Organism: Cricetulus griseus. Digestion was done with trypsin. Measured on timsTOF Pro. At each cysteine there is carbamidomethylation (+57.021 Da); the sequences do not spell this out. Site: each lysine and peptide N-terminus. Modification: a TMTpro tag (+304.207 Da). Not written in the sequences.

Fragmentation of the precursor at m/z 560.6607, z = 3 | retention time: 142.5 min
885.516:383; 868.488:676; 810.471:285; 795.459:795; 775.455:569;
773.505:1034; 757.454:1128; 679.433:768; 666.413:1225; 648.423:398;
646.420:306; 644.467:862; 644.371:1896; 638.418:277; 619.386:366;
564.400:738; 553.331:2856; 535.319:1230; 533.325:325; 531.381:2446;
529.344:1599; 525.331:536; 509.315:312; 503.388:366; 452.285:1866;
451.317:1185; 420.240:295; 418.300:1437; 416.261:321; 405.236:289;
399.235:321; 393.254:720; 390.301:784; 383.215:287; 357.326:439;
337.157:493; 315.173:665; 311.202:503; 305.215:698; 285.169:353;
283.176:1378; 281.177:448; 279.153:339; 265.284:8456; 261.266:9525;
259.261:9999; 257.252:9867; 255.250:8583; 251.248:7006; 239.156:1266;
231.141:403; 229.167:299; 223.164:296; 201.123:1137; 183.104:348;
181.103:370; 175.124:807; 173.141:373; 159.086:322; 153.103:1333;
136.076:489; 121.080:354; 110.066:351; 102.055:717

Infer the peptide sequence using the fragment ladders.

The precursor at m/z 560.6607, charge 3+, has a neutral mass of 1678.960 Da.

From the C-terminus, the y series, with water plus one proton (19.018) as its origin:
y ion 416.261: +397.243 = a stretch that the mass alone does not identify
y ion 529.344: +113.083 = L/I
y ion 644.371: +115.027 = D
y ion 757.454: +113.083 = L/I
y ion 885.516: +128.062 = Q
Remainder from the last y ion to MH+: 794.45 = a stretch that the mass alone does not identify

b fragments, read from the N-terminus, starting with one proton (1.007):
b1 452.285: +451.278 = F with the terminal +304.21
b2 553.331: +101.046 = T
b3 666.413: +113.082 = L/I
b4 795.459: +129.046 = E

Combined: FTLEQLDL(397.243 Da). These steps give only the mass of each gap. L = Leu or Ile.

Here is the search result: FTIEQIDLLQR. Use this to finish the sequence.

Gap 397.243 -> LQR (397.244)
Whole peptide: calculated 1678.958 Da, measured 1678.960.

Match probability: 99%
Peak identities: immonium E = 102.06, y2-H2O = 285.17, whole tag = 305.22, y3-NH3 = 399.24, y3 = 416.26, b1 = 452.29, a2 = 525.33, y4 = 529.34, b2-H2O = 535.32, b2 = 553.33, a3 = 638.42, y5 = 644.37, b3 = 666.41, y6 = 757.45, b4 = 795.46, y7-NH3 = 868.49, y7 = 885.52